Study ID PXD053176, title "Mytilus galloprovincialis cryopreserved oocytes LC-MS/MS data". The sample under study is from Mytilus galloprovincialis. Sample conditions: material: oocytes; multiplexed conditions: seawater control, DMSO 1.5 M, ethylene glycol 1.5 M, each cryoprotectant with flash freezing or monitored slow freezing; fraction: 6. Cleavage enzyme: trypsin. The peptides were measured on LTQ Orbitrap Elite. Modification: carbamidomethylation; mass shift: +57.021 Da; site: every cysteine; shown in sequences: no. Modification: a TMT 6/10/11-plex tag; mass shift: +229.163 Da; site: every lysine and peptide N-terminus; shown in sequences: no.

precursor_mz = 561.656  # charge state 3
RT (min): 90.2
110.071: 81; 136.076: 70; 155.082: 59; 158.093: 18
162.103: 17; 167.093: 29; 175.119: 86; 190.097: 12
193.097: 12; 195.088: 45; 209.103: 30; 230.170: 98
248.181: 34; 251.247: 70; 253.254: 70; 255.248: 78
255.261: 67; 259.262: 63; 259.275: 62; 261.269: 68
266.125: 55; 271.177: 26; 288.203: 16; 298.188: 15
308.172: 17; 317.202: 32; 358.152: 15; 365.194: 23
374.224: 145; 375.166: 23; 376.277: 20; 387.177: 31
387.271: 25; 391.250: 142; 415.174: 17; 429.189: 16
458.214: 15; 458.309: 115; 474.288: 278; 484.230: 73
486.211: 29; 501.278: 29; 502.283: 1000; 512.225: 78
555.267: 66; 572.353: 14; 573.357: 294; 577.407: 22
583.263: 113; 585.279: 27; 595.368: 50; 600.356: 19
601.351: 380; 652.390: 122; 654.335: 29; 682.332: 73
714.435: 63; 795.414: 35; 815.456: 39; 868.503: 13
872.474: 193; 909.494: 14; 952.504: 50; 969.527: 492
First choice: SGQVIPGYGHAVLR - 0.99
Molecular formula: C73[13C]4H124N21[15N]O20 | Explained intensity: 78% | Cleavages seen: 13 of 13 | From protein: Citrate synthase (MGAL_10B048303, A0A8B6C153) | Protein positions: 342-355 | Observed mass: 1681.946 Da | Residues whose order the peaks leave open: none
Peak labels:
110.071	immonium H
136.076	immonium Y
155.082	int(PG)
158.093	y1-NH3
167.093	int(GH-CO)
175.119	y1
195.088	int(GH)
209.103	int(HA)
230.170	cleaved tag
266.125	int(GHA)
271.177	y2-NH3
288.203	y2
298.188	y5 2+
308.172	int(HAV)
317.202	b1
358.152	int(YGH)
365.194	int(GHAV)
374.224	b2
375.166	int(PGYG)
387.271	y3
415.174	int(GYGH)
429.189	int(YGHA)
458.309	y4
474.288	a3
502.283	b3
512.225	int(PGYGH)
573.357	a4
583.263	int(PGYGHA)
595.368	y5
601.351	b4
652.390	y6
714.435	b5
815.456	y7
868.503	b7
872.474	y8
952.504	y9-NH3
969.527	y9